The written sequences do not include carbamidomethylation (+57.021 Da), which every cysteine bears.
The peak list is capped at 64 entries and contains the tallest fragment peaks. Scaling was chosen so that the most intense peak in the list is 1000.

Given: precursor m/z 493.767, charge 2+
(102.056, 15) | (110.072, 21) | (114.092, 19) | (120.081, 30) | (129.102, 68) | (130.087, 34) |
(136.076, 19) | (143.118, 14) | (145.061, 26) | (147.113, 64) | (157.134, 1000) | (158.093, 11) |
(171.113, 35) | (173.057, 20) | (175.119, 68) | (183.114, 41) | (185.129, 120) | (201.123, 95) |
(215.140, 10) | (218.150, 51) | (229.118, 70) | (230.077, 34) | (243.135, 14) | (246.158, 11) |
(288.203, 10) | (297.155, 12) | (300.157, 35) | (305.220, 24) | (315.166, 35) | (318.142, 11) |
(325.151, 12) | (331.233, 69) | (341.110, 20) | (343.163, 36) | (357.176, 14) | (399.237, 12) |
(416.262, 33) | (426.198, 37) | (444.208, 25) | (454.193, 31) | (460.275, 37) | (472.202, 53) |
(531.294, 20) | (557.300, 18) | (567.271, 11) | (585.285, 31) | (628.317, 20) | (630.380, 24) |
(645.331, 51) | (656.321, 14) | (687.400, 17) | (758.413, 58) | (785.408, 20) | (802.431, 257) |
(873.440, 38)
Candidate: LDLNDQLR (prob. 0.99)
Chemical formula: C41H71N13O15; Matched intensity: 16%; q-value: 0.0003; Protein match: DNA-directed RNA polymerase subunit beta (rpoB, Q0K606); Protein positions: 964-971; Species: Cupriavidus necator; Observed mass: 985.519 Da; Residues the ladder does not order: none
Annotation:
| m/z | ion |
|---|---|
| 158.09 | y1-NH3 |
| 175.12 | y1 |
| 201.12 | a2 |
| 229.12 | b2 |
| 288.20 | y2 |
| 399.24 | y3-NH3 |
| 416.26 | y3 |
| 531.29 | y4 |
| 645.33 | y5 |
| 758.41 | y6 |
| 873.44 | y7 |

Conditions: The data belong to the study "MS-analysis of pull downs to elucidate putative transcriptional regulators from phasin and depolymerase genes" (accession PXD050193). This one is from Cupriavidus necator H16. Promoter pull-down assays with crude protein extracts of a Ralstonia eutropha (Cupriavidus necator) H16-derived PHA copolymer-producing strain were used to find putative transcriptional regulators of the phasin gene phaP1 and the depolymerase genes phaZ3 and phaZ5. Extracts came from the growth phase (24 h, basal PHA) and the PHA-accumulation phase (72 h) on canola oil. Recorded for this sample: strain: Re2058/pCB113 (derived from H16); material: promoter pull-down eluate from crude protein extract; medium: mineral salts medium with canola oil and urea; treatment: promoter DNA pull-down. The proteins had been digested by trypsin. Data were collected on Q Exactive HF. These are deconvoluted peaks, so an ion of higher charge, the precursor included, can appear at its 1+ m/z.